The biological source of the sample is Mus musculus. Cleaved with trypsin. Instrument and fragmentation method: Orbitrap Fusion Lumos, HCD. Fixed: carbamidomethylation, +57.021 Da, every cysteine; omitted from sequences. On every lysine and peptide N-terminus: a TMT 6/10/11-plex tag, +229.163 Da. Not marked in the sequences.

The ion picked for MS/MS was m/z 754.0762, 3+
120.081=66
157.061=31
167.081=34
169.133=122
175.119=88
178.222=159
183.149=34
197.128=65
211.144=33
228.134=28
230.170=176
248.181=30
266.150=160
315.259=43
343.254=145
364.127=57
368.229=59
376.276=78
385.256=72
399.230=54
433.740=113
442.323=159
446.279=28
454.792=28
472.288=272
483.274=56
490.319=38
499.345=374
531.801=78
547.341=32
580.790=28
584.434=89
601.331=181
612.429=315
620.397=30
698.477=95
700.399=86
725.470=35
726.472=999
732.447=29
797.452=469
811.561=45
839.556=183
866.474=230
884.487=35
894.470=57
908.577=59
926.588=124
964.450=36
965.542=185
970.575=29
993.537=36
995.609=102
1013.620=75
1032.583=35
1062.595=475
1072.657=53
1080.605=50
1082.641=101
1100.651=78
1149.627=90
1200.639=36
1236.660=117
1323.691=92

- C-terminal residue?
  Arginine [R].

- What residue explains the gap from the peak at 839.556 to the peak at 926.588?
  The gap amounts to 87.032; the matching residue is serine (S) at residue mass 87.032.

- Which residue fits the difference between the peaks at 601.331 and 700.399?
  The spacing of 99.068 matches valine (V), whose residue mass is 99.068.

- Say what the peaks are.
  y1 = 175.12, y3 = 385.26, y4 = 472.29, y5 = 601.33, y6 = 700.40, y7 = 797.45, y7(2+) = 399.23, y8 = 964.45, y10(2+) = 580.79, b1 = 343.25, b2 = 442.32, b3 = 499.35, b4 = 612.43, b5 = 726.47, b6 = 839.56, b7 = 926.59, b8 = 1013.62, b9 = 1100.65, y3-NH3 = 368.23, y4-NH3(2+) = 228.13, y8-H3PO4 = 866.47, y8-H3PO4(2+) = 433.74, y9-H3PO4 = 965.54, y9-H3PO4(2+) = 483.27, y10-H3PO4 = 1062.60, y10-H3PO4(2+) = 531.80, y11-H3PO4 = 1149.63, y12-H3PO4 = 1236.66, y13-H3PO4 = 1323.69, b7-H2O = 908.58, b8-H2O = 995.61, b9-H2O = 1082.64, a1 = 315.26, a4 = 584.43, a5 = 698.48, a6 = 811.56, a9 = 1072.66, PV-CO internal = 169.13, PL-CO internal = 183.15, PV internal = 197.13, PL internal = 211.14, PVS(ph) internal = 364.13, cleaved tag = 230.17

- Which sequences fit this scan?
  LVGLNLSSSPVS(ph)PVESPLR
Reliability: 99%

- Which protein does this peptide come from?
  Spindle and centriole-associated protein 1 (Spice1, Q8C804), residues 758 to 776.

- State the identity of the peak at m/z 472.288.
  m/z 472.288, ion y4, the last 4 residues (SPLR), charge 1+.

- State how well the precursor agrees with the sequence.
  Using the theoretical m/z of 754.0766, one obtains an error of -0.5 ppm.

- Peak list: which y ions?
  y1, y3, y4, y5, y6, y7, y8 and y10.